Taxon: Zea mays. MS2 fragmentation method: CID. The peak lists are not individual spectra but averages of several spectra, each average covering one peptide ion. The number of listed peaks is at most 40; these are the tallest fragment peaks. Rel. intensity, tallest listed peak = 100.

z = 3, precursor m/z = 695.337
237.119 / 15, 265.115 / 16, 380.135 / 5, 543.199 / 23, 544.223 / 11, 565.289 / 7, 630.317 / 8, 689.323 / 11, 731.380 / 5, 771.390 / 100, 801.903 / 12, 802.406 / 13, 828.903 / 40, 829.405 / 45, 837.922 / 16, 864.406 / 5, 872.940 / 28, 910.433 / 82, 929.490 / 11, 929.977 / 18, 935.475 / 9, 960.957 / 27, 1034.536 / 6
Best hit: YTYDPSVSHVQELFEAAK
Reliability: 90%
Mods: none | Monoisotopic mass: 2082.9898 Da
Peak labels:
a2	237.12
b2	265.12
int(TYD)	380.14
b4	543.20
y5	565.29
parent-H2O^3	689.32
y14^2	771.39
y15^2	828.90
y15^2 13C	829.41
y16^2	910.43
y8	935.48
y17^2	960.96
y9	1034.54